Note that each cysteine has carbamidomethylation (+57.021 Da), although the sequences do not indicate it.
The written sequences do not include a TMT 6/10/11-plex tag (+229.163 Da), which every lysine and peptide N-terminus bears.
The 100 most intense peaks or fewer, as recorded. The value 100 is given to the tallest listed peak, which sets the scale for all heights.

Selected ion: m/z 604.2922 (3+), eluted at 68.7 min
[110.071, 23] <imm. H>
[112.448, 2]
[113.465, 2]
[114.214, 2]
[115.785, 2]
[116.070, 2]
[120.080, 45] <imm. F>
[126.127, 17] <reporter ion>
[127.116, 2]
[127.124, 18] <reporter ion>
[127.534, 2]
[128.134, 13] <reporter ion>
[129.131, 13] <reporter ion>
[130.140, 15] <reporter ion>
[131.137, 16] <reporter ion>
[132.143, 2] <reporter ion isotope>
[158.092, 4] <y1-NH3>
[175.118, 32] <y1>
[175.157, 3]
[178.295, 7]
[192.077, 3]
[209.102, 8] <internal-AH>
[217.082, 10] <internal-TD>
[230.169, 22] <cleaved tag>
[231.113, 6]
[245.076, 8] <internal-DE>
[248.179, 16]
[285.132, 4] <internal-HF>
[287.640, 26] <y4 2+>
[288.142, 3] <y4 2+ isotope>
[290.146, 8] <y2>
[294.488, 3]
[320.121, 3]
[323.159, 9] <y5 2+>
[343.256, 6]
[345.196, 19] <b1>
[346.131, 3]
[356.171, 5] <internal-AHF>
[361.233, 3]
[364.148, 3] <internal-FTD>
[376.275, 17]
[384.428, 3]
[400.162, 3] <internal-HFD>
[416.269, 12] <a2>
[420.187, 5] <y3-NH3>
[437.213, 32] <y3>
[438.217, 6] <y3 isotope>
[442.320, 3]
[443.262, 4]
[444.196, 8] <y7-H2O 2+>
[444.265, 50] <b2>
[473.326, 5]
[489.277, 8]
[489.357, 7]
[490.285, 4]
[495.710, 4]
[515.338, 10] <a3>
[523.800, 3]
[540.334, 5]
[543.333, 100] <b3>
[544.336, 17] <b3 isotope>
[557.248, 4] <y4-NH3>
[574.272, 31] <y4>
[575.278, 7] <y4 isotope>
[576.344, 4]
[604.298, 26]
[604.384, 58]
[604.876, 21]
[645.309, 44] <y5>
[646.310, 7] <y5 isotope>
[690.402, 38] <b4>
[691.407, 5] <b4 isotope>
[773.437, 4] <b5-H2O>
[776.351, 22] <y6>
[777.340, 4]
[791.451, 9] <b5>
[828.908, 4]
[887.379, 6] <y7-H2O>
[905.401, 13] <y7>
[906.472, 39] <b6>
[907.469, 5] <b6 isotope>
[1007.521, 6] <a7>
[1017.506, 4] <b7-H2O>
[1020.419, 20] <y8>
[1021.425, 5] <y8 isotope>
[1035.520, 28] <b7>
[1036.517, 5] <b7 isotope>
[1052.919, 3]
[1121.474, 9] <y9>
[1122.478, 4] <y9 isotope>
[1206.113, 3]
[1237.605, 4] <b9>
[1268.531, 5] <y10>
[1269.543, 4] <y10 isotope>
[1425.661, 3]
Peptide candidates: {"DVVFTDEMAHFDR": "99%"}
Modifications: only the fixed ones | Precursor mass error: -0.6 ppm | Share of listed intensity explained: 78% | Bonds covered: 12 of 12 | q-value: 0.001 | Specificity: one end was not made by the enzyme

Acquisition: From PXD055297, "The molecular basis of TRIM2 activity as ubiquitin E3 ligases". Species listed for the study: Homo sapiens and Mus musculus. Experimental condition: method: TMT isobaric labelling, high pH reversed-phase fractionation, nanoLC-MS/MS DDA; fraction: fraction 7. Proteins were cut into peptides with trypsin. Fragmentation type: HCD.